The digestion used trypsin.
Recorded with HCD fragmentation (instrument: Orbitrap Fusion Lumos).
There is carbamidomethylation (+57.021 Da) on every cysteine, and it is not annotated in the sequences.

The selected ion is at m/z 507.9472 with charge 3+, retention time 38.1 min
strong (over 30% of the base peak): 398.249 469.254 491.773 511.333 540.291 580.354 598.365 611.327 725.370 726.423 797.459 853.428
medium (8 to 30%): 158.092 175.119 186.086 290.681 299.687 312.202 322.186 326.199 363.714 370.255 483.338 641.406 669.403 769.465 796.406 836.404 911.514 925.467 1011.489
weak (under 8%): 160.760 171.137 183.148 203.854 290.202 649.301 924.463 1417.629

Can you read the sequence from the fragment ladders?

The 3+ precursor at m/z 507.9472 corresponds to a neutral mass of 1520.820 Da.

y ladder from the C-terminus, baseline water + proton = 19.018:
y1 175.119: +156.101 = R
y2 322.186: +147.067 = F
y3 469.254: +147.068 = F
y4 540.291: +71.037 = A
y5 611.327: +71.036 = A
y6 725.370: +114.043 = N
y7 796.406: +71.036 = A
y8 853.428: +57.022 = G
y9 924.463: +71.035 = A
y10 1011.489: +87.026 = S
Subtracting the last y ion from MH+: 510.34 = a gap, not read here

In the b series, reading runs from the N-terminus and begins at a proton (1.007):
b 398.249: +397.242 = a gap, not read here
b 511.333: +113.084 = L/I
b 598.365: +87.032 = S
b 669.403: +71.038 = A
b 726.423: +57.020 = G
b 797.459: +71.036 = A

Combined: <397.242>LSAGANAAFFR. These steps give only the mass of each gap. Mass does not tell L from I, so L stands for either.

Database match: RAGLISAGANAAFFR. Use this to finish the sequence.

The gap of 397.242 is RAGL, calculated 397.244.
The peptide's calculated mass is 1520.821 Da.

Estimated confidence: 99%
What each peak is:
ion	m/z
y1-NH3	158.092
y1	175.119
int(AN)	186.086
b6-H2O^2	290.681
b6^2	299.687
y2	322.186
b7-H2O^2	326.199
b8^2	363.714
a4	370.255
b4	398.249
y3	469.254
a5	483.338
b11^2	491.773
b5	511.333
y4	540.291
b6-H2O	580.354
b6	598.365
y5	611.327
a7	641.406
b7	669.403
y6	725.370
b8	726.423
a9	769.465
y7	796.406
b9	797.459
y8-NH3	836.404
y8	853.428
y9	924.463
y10	1011.489